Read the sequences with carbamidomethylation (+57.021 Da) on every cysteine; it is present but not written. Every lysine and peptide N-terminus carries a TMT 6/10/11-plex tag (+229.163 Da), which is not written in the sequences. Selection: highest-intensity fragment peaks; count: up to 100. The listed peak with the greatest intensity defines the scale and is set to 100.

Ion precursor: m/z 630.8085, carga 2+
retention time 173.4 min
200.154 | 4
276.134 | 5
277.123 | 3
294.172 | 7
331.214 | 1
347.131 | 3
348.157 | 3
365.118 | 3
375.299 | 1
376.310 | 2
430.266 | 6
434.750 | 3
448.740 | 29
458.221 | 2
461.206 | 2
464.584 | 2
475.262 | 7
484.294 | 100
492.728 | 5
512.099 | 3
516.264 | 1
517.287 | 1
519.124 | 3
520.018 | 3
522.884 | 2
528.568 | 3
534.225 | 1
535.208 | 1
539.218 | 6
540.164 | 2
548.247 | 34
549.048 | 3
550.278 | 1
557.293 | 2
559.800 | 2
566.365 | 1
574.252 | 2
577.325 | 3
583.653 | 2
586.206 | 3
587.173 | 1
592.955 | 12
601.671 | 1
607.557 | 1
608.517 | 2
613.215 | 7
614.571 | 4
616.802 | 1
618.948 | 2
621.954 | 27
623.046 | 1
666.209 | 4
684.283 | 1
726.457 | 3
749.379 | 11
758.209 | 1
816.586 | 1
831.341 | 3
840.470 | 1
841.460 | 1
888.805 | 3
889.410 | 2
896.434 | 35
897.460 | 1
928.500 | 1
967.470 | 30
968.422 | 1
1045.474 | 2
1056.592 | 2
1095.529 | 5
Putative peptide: TVM(ox)GDFAQF - very high, 99%
Modified residues: oxidation on M3; Molecular formula: C54[13C]4H86N11[15N]O17S; Precursor error: -2.7 ppm; Explained intensity: 23%; Bonds covered: 7 of 8; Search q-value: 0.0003; Protein: Albumin (Alb, P02770); Organism: Rattus norvegicus; Neutral mass: 1259.602 Da; Cleavage: one end was not made by the enzyme; Stretches of unproven order: G4-D5
Peaks accounted for:
684.283 → y6
831.341 → y7
331.214 → b1
577.325 → b3
749.379 → b5
896.434 → b6
967.470 → b7
1095.529 → b8
276.134 → y2-H2O
277.123 → y2-NH3
348.157 → y3-NH3

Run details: Taxonomy: Rattus norvegicus. Experimental condition: strain: Han Wistar (RjHan:WI); time: 12 weeks on diet; diet: CDAA and CSAA animals mixed in one TMT plex. Digestion protease: trypsin. Fragment spectra were generated by CID and measured on Orbitrap Fusion Lumos.